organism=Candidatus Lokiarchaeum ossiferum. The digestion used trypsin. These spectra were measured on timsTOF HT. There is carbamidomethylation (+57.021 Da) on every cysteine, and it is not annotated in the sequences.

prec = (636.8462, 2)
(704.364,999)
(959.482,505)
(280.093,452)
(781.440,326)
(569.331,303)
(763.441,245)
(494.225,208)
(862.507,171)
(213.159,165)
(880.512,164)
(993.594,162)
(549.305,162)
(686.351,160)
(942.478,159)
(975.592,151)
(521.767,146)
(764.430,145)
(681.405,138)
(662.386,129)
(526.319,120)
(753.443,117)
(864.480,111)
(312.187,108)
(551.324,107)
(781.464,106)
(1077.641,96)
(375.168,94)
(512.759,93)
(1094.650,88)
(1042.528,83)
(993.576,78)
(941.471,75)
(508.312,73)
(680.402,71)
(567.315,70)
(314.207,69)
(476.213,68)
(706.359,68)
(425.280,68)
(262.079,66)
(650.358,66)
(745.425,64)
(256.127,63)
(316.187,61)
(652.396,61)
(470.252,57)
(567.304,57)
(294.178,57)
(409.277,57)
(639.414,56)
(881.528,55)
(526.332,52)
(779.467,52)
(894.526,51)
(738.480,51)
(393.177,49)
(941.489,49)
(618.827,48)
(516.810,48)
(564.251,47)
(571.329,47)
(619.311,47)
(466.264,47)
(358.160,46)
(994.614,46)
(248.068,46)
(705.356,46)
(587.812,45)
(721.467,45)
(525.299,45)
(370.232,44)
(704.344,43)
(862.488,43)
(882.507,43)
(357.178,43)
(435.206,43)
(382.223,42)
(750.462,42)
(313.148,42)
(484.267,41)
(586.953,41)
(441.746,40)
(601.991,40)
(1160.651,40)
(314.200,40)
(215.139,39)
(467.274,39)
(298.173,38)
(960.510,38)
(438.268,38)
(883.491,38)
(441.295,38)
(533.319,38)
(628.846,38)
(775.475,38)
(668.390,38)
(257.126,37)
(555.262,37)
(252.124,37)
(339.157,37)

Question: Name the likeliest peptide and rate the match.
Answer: {"LVTPTPGLTLTC": "90%", "LVTPTGPLTLTC": "5%"}

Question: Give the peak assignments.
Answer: b2 (213.16), int. TPG (256.13), y2 (280.09), int. VTP (298.17), b3 (314.21), int. TLT (316.19), y3-H2O (375.17), y3 (393.18), int. PTPGL (466.26), y4-H2O (476.21), y4 (494.23), int. PTPGLT (567.32), b8 (779.47), b9-H2O (862.51), b9 (880.51), y9-H2O (941.47), y9 (959.48), b10-H2O (975.59), b10 (993.59), y10-H2O (1042.53), b11 (1094.65)

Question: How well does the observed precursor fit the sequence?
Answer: The expected m/z is 636.8470, making the error -1.3 ppm.